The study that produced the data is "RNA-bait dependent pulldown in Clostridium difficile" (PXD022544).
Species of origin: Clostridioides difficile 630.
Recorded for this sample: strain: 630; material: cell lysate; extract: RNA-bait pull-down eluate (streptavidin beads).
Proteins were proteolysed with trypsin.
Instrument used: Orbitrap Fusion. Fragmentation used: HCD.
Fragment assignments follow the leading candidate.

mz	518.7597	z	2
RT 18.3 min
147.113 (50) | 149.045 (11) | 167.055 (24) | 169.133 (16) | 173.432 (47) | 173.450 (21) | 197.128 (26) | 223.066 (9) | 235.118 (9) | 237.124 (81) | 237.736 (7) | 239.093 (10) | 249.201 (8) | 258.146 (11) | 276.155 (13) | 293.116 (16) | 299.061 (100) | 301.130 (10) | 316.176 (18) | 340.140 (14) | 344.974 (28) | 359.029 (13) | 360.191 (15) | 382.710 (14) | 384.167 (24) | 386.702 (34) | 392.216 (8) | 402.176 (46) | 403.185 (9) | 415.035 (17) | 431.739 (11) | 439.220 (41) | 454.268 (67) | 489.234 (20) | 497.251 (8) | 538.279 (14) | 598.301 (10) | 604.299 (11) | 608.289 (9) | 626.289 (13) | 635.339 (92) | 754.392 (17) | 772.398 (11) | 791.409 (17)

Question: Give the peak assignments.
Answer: [(147.11, "y1"), (169.13, "internal PV-CO"), (197.13, "internal PV"), (235.12, "internal HP"), (237.12, "a2"), (258.15, "y2-H2O"), (276.16, "y2"), (301.13, "internal YH"), (360.19, "internal PVY"), (384.17, "b3-H2O"), (386.70, "y6^2+"), (402.18, "b3"), (439.22, "y3"), (489.23, "internal PVYE"), (497.25, "internal YHPV"), (598.30, "b5"), (635.34, "y5"), (754.39, "y6-H2O"), (772.40, "y6")]

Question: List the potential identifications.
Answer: TYHPVYEK
Match probability: 0.99

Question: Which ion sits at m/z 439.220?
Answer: m/z 439.220, ion y3, the last 3 residues (YEK), charge 1+.

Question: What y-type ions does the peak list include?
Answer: y1, y2, y3, y5 and y6.